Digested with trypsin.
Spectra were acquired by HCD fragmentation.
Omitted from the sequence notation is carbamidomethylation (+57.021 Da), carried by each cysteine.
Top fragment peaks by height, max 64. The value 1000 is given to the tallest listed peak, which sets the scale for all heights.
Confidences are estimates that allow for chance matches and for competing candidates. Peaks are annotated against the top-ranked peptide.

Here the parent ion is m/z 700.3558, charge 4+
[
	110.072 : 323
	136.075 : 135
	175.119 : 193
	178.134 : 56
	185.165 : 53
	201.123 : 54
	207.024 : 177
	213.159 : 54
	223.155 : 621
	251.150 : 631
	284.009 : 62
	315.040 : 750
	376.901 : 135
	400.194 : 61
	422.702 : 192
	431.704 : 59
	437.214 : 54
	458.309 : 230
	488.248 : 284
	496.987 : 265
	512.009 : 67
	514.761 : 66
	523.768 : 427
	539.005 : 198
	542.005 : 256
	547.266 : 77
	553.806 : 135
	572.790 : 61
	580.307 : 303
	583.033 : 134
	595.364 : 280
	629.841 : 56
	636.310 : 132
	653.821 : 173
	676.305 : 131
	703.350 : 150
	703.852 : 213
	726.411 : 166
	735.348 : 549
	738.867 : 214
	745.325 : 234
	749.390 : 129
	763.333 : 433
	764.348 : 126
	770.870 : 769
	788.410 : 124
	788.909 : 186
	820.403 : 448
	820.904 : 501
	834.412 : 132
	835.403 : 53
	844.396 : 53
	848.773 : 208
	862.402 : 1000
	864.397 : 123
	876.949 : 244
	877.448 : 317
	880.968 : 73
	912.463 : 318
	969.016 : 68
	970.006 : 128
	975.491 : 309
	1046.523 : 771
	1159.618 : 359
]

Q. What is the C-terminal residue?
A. Arginine, written R.

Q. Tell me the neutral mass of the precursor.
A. (m/z − 1.00728) × 4 = 2797.394 Da.

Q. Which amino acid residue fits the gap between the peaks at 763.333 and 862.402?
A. The observed gap, 99.069, agrees with the residue mass of valine (V), 99.068.

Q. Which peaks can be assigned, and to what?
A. imm(H) 110.072 | imm(Y) 136.075 | y1 175.119 | VL-28 internal 185.165 | SL internal 201.123 | VL internal 213.159 | b3 400.194 | b7-18^2+ 422.702 | b7^2+ 431.704 | b8^2+ 488.248 | b9-18^2+ 514.761 | b9^2+ 523.768 | b4 547.266 | b10^2+ 580.307 | b11^2+ 629.841 | y10^2+ 653.821 | b5 676.305 | y11-64^2+ 703.350 | y11-64^2+ 13C 703.852 | y11^2+ 735.348 | y12-64^2+ 738.867 | b6-18 745.325 | b6 763.333 | y12^2+ 770.870 | y13^2+ 820.403 | y13^2+ 13C 820.904 | a7 834.412 | b7-18 844.396 | b7 862.402 | y14^2+ 876.949 | y14^2+ 13C 877.448 | y15^2+ 912.463 | y16^2+ 969.016 | b8 975.491 | b9 1046.523 | b10 1159.618

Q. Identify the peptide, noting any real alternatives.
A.
1) RNEFESVLALVAYYQM(+15.99)EHRASLR | high

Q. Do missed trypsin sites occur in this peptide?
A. 2 missed: after R1 and R19.